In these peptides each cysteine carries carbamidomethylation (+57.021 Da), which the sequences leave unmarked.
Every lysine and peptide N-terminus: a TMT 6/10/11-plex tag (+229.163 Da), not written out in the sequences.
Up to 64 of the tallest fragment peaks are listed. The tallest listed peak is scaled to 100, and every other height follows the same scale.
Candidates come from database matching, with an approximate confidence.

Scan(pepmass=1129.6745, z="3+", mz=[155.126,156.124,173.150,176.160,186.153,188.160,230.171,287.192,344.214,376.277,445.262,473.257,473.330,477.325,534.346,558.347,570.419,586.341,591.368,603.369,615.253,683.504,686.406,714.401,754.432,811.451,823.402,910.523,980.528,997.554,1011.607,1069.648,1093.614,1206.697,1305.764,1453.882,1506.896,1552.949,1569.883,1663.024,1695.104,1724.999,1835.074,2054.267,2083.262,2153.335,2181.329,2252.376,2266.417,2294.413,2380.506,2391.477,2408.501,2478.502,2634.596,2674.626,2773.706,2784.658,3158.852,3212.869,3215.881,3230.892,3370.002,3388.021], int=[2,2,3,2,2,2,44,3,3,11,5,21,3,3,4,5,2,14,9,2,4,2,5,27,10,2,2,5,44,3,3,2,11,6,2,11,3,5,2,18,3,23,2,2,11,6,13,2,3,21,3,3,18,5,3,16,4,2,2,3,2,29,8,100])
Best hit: GGEIQPVSVKVGDKVLLPEYGGTK [0.99]
Modified residues: only the fixed ones
Precursor mass error: +0.6 ppm
Bonds covered: 20 of 23
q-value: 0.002
Measured neutral mass: 3386.002 Da
Fragment annotation: {"y1": 376.277, "y2": 477.325, "y3": 534.346, "y4": 591.368, "y5": 754.432, "y7": 980.528, "y8": 1093.614, "y9": 1206.697, "y10": 1305.764, "y11": 1663.024, "y13": 1835.074, "b1": 287.192, "b2": 344.214, "b3": 473.257, "b4": 586.341, "b5": 714.401, "b6": 811.451, "b7": 910.523, "b8": 997.554, "b10": 1453.882, "b11": 1552.949, "b13": 1724.999, "b15": 2181.329, "b16": 2294.413, "y20-NH3": 2784.658, "a3": 445.262, "a4": 558.347, "a5": 686.406, "a15": 2153.335, "a16": 2266.417, "internal KVL": 570.419, "internal KVLL": 683.504, "tag ion": 230.171}

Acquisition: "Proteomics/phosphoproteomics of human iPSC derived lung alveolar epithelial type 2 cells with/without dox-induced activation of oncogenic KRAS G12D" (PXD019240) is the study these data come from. Taxon: Homo sapiens. Sample conditions: strain: iPSC line with NKX2-1 GFP and SFTPC tdTomato reporters; material: iPSC-derived alveolar epithelial type 2 cells; genotype: doxycycline-inducible KRAS G12D in AAVS1; extract: whole proteome; tmt mix: doxycycline vs vehicle. Digestion enzyme: trypsin. Instrument: Q Exactive HF-X. Fragment peaks have been charge-reduced to 1+ wherever their charge could be determined.